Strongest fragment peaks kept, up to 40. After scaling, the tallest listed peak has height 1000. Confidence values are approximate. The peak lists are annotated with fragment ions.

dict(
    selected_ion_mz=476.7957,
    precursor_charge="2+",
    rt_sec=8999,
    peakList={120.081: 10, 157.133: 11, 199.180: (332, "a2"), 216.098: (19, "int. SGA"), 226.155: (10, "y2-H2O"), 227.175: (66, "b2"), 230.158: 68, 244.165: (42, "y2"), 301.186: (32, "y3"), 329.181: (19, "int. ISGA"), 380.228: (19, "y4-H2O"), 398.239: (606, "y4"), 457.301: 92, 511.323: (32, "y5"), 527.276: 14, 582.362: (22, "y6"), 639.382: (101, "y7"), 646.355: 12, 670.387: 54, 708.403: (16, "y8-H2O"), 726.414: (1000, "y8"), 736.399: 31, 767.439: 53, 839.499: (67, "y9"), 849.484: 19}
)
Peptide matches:
1) LISGAIPGPK (firm, 99%)
Mods: none
Formula: C44H77N11O12
Theoretical neutral mass: 951.5753 Da
Precursor error: +1.6 ppm
Intensity explained: 87%
Source protein: Large ribosomal subunit protein uL3 (rplC, A0A6N2SBZ8)
Taxon: Schaalia odontolytica
Precursor neutral mass: 951.577 Da

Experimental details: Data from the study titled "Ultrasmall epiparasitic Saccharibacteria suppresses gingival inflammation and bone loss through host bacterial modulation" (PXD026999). The sample is from Schaalia odontolytica. Recorded for this sample: material: cell wall; medium: brain heart infusion (BHI) broth; time: 24 h growth; extract: mutanolysin-released cell wall proteins. Digestion was done with trypsin. Data acquired on Orbitrap Fusion.